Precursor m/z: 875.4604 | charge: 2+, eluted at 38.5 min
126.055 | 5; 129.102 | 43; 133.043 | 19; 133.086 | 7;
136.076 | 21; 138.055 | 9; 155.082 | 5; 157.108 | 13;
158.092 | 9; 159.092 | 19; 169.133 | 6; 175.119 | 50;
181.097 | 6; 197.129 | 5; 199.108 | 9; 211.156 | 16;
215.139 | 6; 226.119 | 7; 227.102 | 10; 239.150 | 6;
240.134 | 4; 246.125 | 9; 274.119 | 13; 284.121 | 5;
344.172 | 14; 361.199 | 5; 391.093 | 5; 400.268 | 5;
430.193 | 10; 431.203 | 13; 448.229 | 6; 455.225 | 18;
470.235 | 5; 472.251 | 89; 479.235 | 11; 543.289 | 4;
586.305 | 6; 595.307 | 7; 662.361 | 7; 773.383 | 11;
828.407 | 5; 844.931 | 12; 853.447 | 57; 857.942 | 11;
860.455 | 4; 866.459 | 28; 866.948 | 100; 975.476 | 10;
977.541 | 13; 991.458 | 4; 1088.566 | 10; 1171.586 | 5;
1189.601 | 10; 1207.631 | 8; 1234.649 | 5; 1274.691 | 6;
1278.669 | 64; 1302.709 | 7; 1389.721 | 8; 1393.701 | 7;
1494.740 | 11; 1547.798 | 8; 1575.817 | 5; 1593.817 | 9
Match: RVTDATETTITISWR [99%]
Modifications: none
Elemental formula: C75H124N22O26
Order taken from the database: T6-E7
Ions assigned:
y1-H2O	157.108
y1-NH3	158.092
imm. W	159.092
y1	175.119
int. TI-H2O	197.129
int. TI	215.139
b2-NH3	239.150
int. SW-CO	246.125
int. SW	274.119
y2-NH3	344.172
y2	361.199
y3-NH3	431.203
y3	448.229
b4-NH3	455.225
b4	472.251
b9-H2O++	479.235
b5	543.289
b11-H2O++	586.305
b11++	595.307
y5	662.361
b7	773.383
p-H2O++	866.459
p-NH3++	866.948
b9	975.476
y8	977.541
b10	1088.566
b11-H2O	1171.586
b11	1189.601
y10	1207.631
y11	1278.669
b13	1389.721
y12	1393.701
y13	1494.740
a14	1547.798
b14	1575.817
y14	1593.817

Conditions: This sample is of Homo sapiens origin. MS2 fragmentation method: HCD.